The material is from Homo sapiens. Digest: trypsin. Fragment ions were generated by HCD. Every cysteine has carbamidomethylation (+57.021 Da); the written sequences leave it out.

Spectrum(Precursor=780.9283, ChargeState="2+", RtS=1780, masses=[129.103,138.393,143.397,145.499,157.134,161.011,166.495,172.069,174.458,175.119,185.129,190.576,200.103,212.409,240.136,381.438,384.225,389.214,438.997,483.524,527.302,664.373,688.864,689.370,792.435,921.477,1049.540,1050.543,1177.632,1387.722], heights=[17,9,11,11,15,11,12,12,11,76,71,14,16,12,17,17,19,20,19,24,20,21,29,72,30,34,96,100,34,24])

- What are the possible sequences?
  IAAQKQEQFKVDR
How sure: 0.99

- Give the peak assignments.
  175.119: y1, 389.214: y3, 664.373: y5, 792.435: y6, 921.477: y7, 1049.540: y8, 1177.632: y9, 688.864: y11++, 185.129: b2, 384.225: b4, 157.134: a2, 200.103: internal-AQ, 1050.543: y8 isotope

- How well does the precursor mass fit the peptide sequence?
  By calculation the m/z is 780.9283, which means an error of 0.0 ppm.

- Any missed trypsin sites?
  Missed after K5 and K10; count 2.